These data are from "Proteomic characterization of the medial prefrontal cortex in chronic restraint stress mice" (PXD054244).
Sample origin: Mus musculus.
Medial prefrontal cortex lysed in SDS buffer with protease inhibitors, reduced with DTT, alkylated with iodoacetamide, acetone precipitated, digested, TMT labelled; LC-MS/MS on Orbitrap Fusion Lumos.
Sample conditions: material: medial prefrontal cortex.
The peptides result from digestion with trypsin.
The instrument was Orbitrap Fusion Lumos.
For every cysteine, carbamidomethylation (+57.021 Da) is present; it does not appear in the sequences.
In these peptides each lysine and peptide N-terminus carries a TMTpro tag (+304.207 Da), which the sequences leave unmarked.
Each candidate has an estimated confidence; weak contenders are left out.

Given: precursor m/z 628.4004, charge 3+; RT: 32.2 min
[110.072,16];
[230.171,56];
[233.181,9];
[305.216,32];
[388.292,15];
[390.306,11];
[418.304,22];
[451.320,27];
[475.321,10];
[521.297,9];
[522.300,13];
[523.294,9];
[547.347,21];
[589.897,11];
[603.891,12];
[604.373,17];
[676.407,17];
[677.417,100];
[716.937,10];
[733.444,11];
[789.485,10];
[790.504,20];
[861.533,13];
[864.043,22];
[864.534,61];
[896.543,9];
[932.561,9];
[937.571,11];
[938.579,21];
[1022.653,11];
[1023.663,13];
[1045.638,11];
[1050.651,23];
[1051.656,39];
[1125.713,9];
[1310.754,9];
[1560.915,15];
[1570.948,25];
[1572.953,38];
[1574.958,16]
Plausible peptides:
1. LGEGKLPEK (99%)
Modified residues: only the fixed ones
Error: +4.5 ppm
Share of listed intensity explained: 36%
Bond coverage: 6 of 8
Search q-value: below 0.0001
Protein: AP2-associated protein kinase 1 (Aak1, Q3UHJ0)
Location: 717-725
Neutral mass: 1882.179 Da
Residues the ladder does not order: G4-K5, P7-E8
Fragment annotation: y3+ (677.417), whole tag (305.216), y1+ (451.320), b1+ (418.304), b5++ (547.347), y4+ (790.504), b3+ (604.373), b6++ (603.891), a1+ (390.306), y8++ (733.444), b8++ (716.937), b2+ (475.321)